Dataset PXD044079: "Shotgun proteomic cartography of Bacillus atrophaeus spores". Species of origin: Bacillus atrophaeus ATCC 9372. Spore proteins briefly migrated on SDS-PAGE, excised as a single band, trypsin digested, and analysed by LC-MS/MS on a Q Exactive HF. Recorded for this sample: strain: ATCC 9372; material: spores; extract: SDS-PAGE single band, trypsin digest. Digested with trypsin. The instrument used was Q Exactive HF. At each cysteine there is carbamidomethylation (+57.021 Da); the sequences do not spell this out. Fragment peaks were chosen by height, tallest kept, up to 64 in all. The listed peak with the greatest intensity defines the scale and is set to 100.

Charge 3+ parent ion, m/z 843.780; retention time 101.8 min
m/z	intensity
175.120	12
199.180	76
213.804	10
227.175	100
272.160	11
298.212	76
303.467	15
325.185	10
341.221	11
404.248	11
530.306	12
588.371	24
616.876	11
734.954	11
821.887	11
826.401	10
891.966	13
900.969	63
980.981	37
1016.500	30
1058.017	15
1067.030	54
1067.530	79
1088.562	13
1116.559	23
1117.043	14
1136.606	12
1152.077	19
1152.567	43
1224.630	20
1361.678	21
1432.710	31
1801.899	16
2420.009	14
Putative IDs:
  ILAVTACPTGIAHTFMAADALKEK 90%
Formula: C112H185N29O33S2
Calculated mass: 2528.3131 Da
Matched intensity: 76%
Residues whose order the peaks leave open: P8-I11, T14-D19, A20-L21, K22-K24
Fragment assignments:
175.120	12	n/a
199.180	76	a2
213.804	10	n/a
227.175	100	b2
272.160	11	int(AVT)
298.212	76	b3
303.467	15	n/a
325.185	10	n/a
341.221	11	n/a
404.248	11	y3
530.306	12	n/a
588.371	24	y5
616.876	11	n/a
734.954	11	n/a
821.887	11	n/a
826.401	10	n/a
891.966	13	y17-H2O²⁺
900.969	63	y17²⁺
980.981	37	y18²⁺
1016.500	30	y19²⁺
1058.017	15	y20-H2O²⁺
1067.030	54	y20²⁺
1067.530	79	y20²⁺ M+1
1088.562	13	n/a
1116.559	23	y21²⁺
1117.043	14	n/a
1136.606	12	n/a
1152.077	19	y22²⁺
1152.567	43	n/a
1224.630	20	y11
1361.678	21	y12
1432.710	31	y13
1801.899	16	n/a
2420.009	14	n/a